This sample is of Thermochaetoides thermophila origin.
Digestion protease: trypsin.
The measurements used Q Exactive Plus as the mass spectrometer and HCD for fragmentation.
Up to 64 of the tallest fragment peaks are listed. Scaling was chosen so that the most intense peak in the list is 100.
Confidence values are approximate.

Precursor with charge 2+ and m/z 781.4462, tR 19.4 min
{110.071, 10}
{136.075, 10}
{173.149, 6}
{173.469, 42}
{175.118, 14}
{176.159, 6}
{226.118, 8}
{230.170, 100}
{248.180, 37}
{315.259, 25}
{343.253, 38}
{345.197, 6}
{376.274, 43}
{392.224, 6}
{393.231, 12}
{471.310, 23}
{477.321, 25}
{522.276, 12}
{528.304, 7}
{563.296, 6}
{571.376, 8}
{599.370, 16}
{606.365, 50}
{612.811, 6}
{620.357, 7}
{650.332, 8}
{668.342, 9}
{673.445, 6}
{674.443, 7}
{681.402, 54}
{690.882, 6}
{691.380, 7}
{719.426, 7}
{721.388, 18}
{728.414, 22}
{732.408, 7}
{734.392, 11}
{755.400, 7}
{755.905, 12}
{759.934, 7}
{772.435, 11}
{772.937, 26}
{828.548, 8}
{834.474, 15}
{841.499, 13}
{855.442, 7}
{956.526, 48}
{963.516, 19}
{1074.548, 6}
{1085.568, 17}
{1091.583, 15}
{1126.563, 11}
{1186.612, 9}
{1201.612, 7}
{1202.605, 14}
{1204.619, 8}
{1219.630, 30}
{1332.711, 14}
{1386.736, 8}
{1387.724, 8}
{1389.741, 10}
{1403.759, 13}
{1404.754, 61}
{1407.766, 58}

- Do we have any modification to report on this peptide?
  Yes, the peptide has a TMT 6/10/11-plex tag on the N-terminus and a TMT 6/10/11-plex tag on K9.

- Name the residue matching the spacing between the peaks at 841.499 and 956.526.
  Difference 115.027, in line with aspartate (D) (residue mass 115.027).

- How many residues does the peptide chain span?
  It contains 9 residues.

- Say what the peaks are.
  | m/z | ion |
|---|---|
| 230.170 | tag ion |
| 315.259 | a1+ |
| 343.253 | b1+ |
| 376.274 | y1+ |
| 471.310 | b2+ |
| 477.321 | y2+ |
| 571.376 | a3+ |
| 599.370 | b3+ |
| 606.365 | y3+ |
| 721.388 | y4+ |
| 728.414 | b4+ |
| 772.435 | prec-H2O++ |
| 772.937 | prec-NH3++ |
| 834.474 | y5+ |
| 841.499 | b5+ |
| 956.526 | b6+ |
| 963.516 | y6+ |
| 1074.548 | y7-NH3+ |
| 1085.568 | b7+ |
| 1091.583 | y7+ |
| 1186.612 | b8+ |
| 1201.612 | y8-H2O+ |
| 1202.605 | y8-NH3+ |
| 1219.630 | y8+ |

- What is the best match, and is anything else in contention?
  1) (tmt)-IQQELDETK(tmt): confident

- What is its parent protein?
  Synaptobrevin homolog YKT6 (CTHT_0026260, G0S6C4, Chaetomium thermophilum), residues 142 to 150.

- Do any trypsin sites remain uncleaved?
  Missed sites: 0.

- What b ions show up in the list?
  b1, b2, b3, b4, b5, b6, b7 and b8.